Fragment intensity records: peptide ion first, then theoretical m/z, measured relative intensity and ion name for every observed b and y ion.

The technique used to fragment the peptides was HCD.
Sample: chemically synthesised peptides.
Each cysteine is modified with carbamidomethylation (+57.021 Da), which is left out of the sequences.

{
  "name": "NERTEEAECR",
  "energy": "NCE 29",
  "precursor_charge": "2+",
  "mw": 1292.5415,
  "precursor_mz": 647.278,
  "mz_array": [175.119, 335.150, 400.194, 480.207, 501.242, 525.735, 535.229, 759.327, 830.364, 894.362, 959.406, 1119.437],
  "intensity_array": [300, 973, 74, 56, 64, 537, 315, 373, 99, 319, 1000, 114],
  "label": ["y1", "y2", "b3", "b8²⁺", "b4", "y8²⁺", "y4", "b6", "b7", "y7", "b8", "b9"]
}

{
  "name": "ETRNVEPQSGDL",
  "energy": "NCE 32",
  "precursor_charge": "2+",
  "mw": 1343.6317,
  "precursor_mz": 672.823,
  "mz_array": [132.102, 231.098, 247.129, 304.150, 365.180, 387.199, 391.182, 413.706, 477.736, 501.242, 519.241, 521.252, 549.762, 600.310, 607.276, 616.294, 729.353, 745.336, 826.405, 954.464, 1041.496, 1098.517, 1114.549, 1213.544],
  "intensity_array": [83, 5, 135, 22, 10, 28, 63, 21, 29, 52, 22, 37, 5, 172, 6, 350, 1000, 10, 28, 194, 49, 48, 8, 61],
  "label": ["y1", "b2", "y2", "y3", "b6²⁺", "b3", "y4", "b7²⁺", "b8²⁺", "b4", "y5", "b9²⁺", "b10²⁺", "b5", "b11²⁺", "y6", "b6", "y7", "b7", "b8", "b9", "b10", "y10", "b11"]
}

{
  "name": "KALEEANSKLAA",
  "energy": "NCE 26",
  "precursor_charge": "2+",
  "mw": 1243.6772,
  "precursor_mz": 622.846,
  "mz_array": [161.092, 200.139, 274.176, 313.223, 402.271, 442.266, 486.261, 489.303, 542.803, 571.309, 578.322, 603.346, 642.346, 674.383, 756.389, 803.426, 843.421, 932.468, 971.516, 1045.552, 1084.600, 1116.589],
  "intensity_array": [73, 84, 118, 94, 49, 86, 98, 53, 886, 111, 1000, 47, 96, 79, 94, 126, 260, 115, 399, 156, 46, 157],
  "label": ["y2", "b2", "y3", "b3", "y4", "b4", "b9²⁺", "y5", "b10²⁺", "b5", "b11²⁺", "y6", "b6", "y7", "b7", "y8", "b8", "y9", "b9", "y10", "b10", "y11"]
}

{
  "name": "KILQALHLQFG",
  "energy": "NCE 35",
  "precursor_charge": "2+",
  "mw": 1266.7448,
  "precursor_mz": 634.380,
  "mz_array": [223.108, 242.186, 334.229, 351.166, 355.270, 402.758, 459.300, 464.250, 483.329, 523.329, 554.366, 596.864, 601.309, 667.450, 714.393, 785.430, 804.509, 913.489, 917.593, 1026.573, 1045.652, 1139.657],
  "intensity_array": [289, 227, 9, 133, 125, 1000, 337, 24, 30, 637, 78, 75, 304, 331, 72, 127, 570, 71, 304, 277, 57, 72],
  "label": ["y2", "b2", "b6²⁺", "y3", "b3", "b7²⁺", "b8²⁺", "y4", "b4", "b9²⁺", "b5", "b10²⁺", "y5", "b6", "y6", "y7", "b7", "y8", "b8", "y9", "b9", "y10"]
}

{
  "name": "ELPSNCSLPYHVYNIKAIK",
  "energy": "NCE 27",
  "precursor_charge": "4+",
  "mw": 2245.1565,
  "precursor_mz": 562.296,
  "mz_array": [147.113, 243.134, 331.234, 362.554, 449.259, 474.797, 541.262, 543.327, 569.308, 607.322, 624.859, 636.333, 662.996, 668.684, 673.385, 706.379, 729.927, 773.443, 849.519, 853.458, 910.480, 948.588, 953.996],
  "intensity_array": [62, 138, 28, 21, 147, 28, 18, 91, 48, 37, 32, 34, 136, 1000, 418, 19, 36, 79, 39, 52, 37, 40, 33],
  "label": ["y1", "b2", "y3", "y9³⁺", "y11³⁺", "y8²⁺", "b5", "y9²⁺", "y14³⁺", "y15³⁺", "y10²⁺", "y16³⁺", "b17³⁺", "y17³⁺", "y11²⁺", "y18³⁺", "y12²⁺", "y13²⁺", "y7", "y14²⁺", "y15²⁺", "y8", "y16²⁺"]
}

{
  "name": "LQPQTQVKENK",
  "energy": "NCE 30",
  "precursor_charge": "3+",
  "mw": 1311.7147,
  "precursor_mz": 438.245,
  "mz_array": [147.113, 242.150, 261.156, 390.198, 423.738, 518.293, 536.293, 617.362, 846.468, 974.527],
  "intensity_array": [80, 234, 81, 37, 39, 78, 1000, 61, 185, 46],
  "label": ["y1", "b2", "y2", "y3", "y7²⁺", "y4", "y9²⁺", "y5", "y7", "y8"]
}

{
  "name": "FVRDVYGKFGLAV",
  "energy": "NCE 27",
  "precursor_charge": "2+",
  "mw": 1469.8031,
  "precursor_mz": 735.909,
  "mz_array": [118.086, 189.123, 247.144, 302.207, 359.229, 403.245, 477.276, 483.264, 506.297, 518.272, 556.798, 585.309, 612.840, 617.341, 634.392, 641.851, 662.375, 677.369, 691.414, 780.404, 837.425, 953.545, 965.520, 1068.572, 1112.589, 1169.610, 1224.674, 1282.694],
  "intensity_array": [22, 200, 53, 44, 49, 142, 15, 104, 134, 110, 317, 391, 53, 353, 46, 977, 21, 1000, 118, 733, 358, 35, 608, 59, 172, 95, 22, 31],
  "label": ["y1", "y2", "b2", "y3", "y4", "b3", "y9²⁺", "b8²⁺", "y5", "b4", "b9²⁺", "b10²⁺", "y11²⁺", "b5", "y6", "b11²⁺", "y12²⁺", "b12²⁺", "y7", "b6", "b7", "y9", "b8", "y10", "b9", "b10", "y11", "b11"]
}

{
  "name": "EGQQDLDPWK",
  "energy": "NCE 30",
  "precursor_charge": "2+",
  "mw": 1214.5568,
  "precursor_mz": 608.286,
  "mz_array": [147.113, 187.071, 315.130, 333.192, 430.245, 451.224, 515.254, 545.272, 658.356, 671.299, 773.383, 786.326, 901.441, 1029.500, 1086.521],
  "intensity_array": [150, 14, 61, 112, 1000, 10, 15, 262, 212, 10, 434, 12, 249, 11, 15],
  "label": ["y1", "b2", "b3", "y2", "y3", "y7²⁺", "y8²⁺", "y4", "y5", "b6", "y6", "b7", "y7", "y8", "y9"]
}